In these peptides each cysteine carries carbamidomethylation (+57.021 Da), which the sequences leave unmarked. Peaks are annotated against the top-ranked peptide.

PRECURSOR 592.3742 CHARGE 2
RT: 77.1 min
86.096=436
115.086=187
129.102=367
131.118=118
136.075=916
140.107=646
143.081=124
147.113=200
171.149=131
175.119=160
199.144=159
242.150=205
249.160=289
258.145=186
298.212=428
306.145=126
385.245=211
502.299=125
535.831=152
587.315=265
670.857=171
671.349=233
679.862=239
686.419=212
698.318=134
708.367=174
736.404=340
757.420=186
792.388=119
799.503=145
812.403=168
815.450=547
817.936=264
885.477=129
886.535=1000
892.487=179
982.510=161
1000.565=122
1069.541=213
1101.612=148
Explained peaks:
L/I immonium	86.096
y_1-H2O	129.102
y_1	147.113
y_2-NH3	258.145
b_2	298.212
b_3	385.245
y_4	502.299
y_8 2+	535.831
y_5	686.419
y_6	799.503
y_7	886.535
Candidates:
1. LK(prop)SIK(prop)NIQK (prob. 90%)
Modified residues: propionylation on K2 and propionylation on K5
Monoisotopic mass: 1182.7336 Da
Precursor error: +0.2 ppm
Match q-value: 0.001
Protein match: ATP synthase F(1) complex subunit gamma, mitochondrial (ATP5F1C, P36542)
Organism: Homo sapiens
Observed mass: 1182.734 Da

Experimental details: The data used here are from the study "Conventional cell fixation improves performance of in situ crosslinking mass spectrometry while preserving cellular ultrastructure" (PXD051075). Species listed for the study: Escherichia coli and Homo sapiens. Experimental condition: strain: A549; material: cells; treatment: 4% formaldehyde fixation; dose: 1 mM labeling reagent; time: 30 min labeling; medium: Ham's F-12K with 10% FBS. Proteolysis: trypsin. Precursors were fragmented using HCD; instrument: Orbitrap Eclipse.